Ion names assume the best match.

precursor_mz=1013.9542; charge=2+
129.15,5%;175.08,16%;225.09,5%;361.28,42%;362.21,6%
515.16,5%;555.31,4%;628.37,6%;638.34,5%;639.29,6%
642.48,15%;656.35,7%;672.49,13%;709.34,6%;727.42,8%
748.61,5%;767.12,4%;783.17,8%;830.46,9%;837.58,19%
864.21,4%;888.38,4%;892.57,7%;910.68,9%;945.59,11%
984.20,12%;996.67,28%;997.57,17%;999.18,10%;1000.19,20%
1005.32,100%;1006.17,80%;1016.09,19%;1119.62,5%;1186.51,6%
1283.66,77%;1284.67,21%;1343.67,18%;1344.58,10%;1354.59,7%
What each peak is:
| m/z | ion |
|---|---|
| 175.08 | y1 |
| 361.28 | y3 |
| 639.29 | y5 |
| 837.58 | y13++ |
| 945.59 | y15++ |
| 225.09 | b2 |
| 888.38 | b7 |
| 892.57 | y7-NH3 |
| 1005.32 | prec-H2O++ |
| 362.21 | y3 M+1 |
Likeliest peptide: HSENFSWTENRYDVSR [90%]
Mods: none; Theoretical neutral mass: 2025.8929 Da; Mass error: +0.5 ppm; Explained intensity: 33%; Cleavages seen: 7 of 15; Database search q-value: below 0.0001; Observed mass: 2025.894 Da; Order not shown by the fragments: N4-W7, T8-R11, Y12-D13, V14-S15

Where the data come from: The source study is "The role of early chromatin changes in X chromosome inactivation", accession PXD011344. Organism of origin: Mus musculus. Peptides were generated by digestion with trypsin. MS2 spectra: HCD, acquired on Orbitrap Fusion. Fragment masses are of low resolution, good to about 0.5 m/z.